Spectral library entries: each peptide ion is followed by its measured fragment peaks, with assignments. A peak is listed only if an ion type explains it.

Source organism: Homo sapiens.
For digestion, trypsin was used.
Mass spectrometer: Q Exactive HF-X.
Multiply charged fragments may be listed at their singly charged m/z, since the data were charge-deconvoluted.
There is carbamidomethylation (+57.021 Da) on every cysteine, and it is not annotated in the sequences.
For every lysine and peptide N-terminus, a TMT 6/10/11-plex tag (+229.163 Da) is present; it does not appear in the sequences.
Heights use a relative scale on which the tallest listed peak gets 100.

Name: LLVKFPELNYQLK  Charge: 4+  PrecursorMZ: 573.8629
101.071 6 imm(Q)
120.081 23 imm(F)
136.076 60 imm(Y)
199.108 4 int PE-CO
227.103 9 int PE
230.171 44 cleaved tag
292.130 4 int YQ
315.260 6 a1
343.256 12 b1
376.277 69 y1
456.339 12 b2
489.361 63 y2
555.408 9 b3
599.409 7 y3-H2O
600.393 16 y3-NH3
617.420 18 y3
780.484 6 y4
884.672 6 a4
912.667 74 b4
1031.741 28 a5
1059.736 71 b5
1257.837 28 a7
1285.832 100 b7
1370.922 9 a8
1398.917 20 b8
1484.966 8 a9
1512.960 40 b9
1676.025 7 b10
Confidence: very strong